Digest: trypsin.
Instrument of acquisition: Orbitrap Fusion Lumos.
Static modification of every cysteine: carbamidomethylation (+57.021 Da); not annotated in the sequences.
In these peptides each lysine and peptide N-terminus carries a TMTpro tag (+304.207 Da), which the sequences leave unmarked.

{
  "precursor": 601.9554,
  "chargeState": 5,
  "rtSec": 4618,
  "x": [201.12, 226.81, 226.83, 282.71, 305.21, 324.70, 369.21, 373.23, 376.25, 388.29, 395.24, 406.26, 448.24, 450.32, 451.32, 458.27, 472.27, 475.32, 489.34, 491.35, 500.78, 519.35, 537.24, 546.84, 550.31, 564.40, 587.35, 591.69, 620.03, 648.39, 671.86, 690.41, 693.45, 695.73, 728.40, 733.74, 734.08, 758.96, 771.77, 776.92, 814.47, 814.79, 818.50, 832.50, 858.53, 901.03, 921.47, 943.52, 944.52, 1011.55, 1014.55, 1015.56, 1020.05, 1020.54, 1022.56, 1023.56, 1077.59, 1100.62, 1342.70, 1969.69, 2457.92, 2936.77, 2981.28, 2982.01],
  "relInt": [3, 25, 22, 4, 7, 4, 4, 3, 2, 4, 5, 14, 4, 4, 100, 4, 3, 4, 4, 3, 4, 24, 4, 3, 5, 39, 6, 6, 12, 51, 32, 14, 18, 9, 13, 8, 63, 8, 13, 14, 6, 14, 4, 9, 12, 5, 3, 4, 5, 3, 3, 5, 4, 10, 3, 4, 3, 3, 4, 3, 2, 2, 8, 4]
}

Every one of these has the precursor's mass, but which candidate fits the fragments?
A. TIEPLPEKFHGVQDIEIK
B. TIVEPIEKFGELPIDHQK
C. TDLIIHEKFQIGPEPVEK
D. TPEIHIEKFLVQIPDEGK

Choose A, TIEPLPEKFHGVQDIEIK. Match counts for b and y ions: 17 for A, 3 for B, 2 for C and 2 for D.

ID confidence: very strong
Ion assignments: 282.71 = y2²⁺, 305.21 = intact tag, 406.26 = b1, 451.32 = y1, 491.35 = a2, 519.35 = b2, 564.40 = y2, 620.03 = b11³⁺, 648.39 = b3, 693.45 = y3, 695.73 = b13³⁺, 734.08 = b14³⁺, 758.96 = b8²⁺, 771.77 = b15³⁺, 814.79 = b16³⁺, 832.50 = b9²⁺, 858.53 = b5, 901.03 = b10²⁺, 1100.62 = b14²⁺
Further peaks fit a co-eluting peptide: AVTNVAELNALVER (3+, m/z 601.68): 475.32 = b2, 587.35 = y5, 690.41 = b4, 943.52 = y8, 1014.55 = y9